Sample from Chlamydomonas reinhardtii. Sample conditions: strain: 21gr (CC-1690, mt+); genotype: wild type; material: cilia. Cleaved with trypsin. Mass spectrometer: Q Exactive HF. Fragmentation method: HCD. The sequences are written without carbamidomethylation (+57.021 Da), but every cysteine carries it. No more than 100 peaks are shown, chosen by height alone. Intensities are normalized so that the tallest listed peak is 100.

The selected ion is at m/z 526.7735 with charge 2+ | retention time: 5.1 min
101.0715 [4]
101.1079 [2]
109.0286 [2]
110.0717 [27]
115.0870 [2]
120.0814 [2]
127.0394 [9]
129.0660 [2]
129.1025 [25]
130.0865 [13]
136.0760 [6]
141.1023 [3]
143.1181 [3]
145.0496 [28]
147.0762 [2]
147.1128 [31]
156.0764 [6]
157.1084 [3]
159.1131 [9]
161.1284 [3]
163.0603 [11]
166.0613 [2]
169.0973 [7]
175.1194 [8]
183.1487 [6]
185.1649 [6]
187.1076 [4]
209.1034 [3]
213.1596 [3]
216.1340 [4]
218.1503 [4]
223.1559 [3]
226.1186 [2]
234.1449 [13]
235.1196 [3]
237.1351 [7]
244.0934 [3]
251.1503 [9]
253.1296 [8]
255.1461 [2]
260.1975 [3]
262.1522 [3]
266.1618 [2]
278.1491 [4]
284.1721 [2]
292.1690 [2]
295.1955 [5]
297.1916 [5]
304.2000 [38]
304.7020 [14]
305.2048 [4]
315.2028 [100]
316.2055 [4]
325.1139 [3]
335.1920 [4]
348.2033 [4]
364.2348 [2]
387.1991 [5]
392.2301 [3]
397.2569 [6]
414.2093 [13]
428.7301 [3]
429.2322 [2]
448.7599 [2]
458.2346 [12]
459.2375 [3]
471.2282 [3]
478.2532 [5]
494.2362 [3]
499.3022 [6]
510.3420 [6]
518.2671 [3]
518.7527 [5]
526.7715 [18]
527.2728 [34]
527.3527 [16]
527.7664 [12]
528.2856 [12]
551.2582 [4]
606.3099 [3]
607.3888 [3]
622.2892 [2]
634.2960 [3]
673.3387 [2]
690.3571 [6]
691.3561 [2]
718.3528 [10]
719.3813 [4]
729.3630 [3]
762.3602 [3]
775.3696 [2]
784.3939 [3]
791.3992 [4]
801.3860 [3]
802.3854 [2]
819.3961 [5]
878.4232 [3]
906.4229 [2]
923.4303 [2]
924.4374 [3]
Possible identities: {"RTEAPYTSK": 0.99}
Elemental formula: C45H73N13O16
Monoisotopic mass: 1051.5298 Da
Explained intensity: 24%
Cleavages seen: 6 of 8
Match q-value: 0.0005
Taxon: Chlamydomonas reinhardtii
Precursor neutral mass: 1051.532 Da
Interpreted peaks: 147.1128 (y1), 129.1025 (y1-H2O), 526.7715 (p(2+)), 130.0865 (y1-NH3), 234.1449 (y2), 458.2346 (b4), 718.3528 (b6), 690.3571 (a6), 136.0760 (imm Y), 387.1991 (b3), 819.3961 (b7), 216.1340 (y2-H2O), 335.1920 (y3), 791.3992 (a7), 278.1491 (b5(2+)), 459.2375 (b4 M+1), 801.3860 (b7-H2O), 878.4232 (y8-H2O), 906.4229 (b8), 802.3854 (b7-H2O M+1), 691.3561 (a6 M+1), 101.1079 (imm K)